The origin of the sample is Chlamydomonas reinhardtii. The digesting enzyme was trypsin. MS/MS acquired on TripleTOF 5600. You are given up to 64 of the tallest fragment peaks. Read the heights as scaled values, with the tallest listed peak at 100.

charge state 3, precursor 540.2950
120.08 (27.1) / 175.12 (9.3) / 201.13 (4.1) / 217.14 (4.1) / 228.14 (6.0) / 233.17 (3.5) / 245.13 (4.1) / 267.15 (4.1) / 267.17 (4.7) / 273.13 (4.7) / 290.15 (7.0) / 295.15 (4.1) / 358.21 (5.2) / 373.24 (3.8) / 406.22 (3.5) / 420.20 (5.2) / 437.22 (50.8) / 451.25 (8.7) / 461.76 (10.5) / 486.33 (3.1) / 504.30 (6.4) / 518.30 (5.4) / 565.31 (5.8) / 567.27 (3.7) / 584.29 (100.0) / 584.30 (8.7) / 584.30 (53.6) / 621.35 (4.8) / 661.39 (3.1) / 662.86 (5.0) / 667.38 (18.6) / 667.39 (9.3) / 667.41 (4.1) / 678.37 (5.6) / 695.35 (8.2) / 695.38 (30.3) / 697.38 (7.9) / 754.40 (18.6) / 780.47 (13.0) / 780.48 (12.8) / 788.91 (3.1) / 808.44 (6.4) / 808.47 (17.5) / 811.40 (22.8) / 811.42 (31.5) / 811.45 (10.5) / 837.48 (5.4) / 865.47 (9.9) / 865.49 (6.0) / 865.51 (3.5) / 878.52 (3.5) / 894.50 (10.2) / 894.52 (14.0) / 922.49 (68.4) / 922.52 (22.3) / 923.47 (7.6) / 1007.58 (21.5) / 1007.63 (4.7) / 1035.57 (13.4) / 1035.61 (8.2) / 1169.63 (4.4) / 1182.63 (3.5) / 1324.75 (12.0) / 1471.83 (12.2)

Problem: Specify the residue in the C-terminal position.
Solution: R, arginine.

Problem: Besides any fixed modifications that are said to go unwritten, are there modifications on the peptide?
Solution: No modifications to list.

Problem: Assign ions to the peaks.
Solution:
mz,ion
175.12,y1
437.22,y3
584.29,y4
697.38,y5
754.40,y6
811.40,y7
662.86,y11++
451.25,b3
695.38,b5
808.44,b6
865.47,b7
922.49,b8
461.76,b8++
1035.57,b9
518.30,b9++
1182.63,b10
420.20,y3-NH3
267.15,a2
667.38,a5
837.48,a7
1007.58,a9
358.21,internal PFL
120.08,F immonium

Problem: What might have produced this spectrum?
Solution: FFRPFLGGIFFDR (confident)

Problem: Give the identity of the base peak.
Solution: The ion at m/z 584.29 is y4, corresponding to the last 4 residues (FFDR), charge 1+.

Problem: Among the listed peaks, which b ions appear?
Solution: b3, b5, b6, b7, b8, b9 and b10.

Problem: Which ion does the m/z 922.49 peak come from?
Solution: What appears at m/z 922.49 is b8, namely the first 8 residues (FFRPFLGG), charge 1+.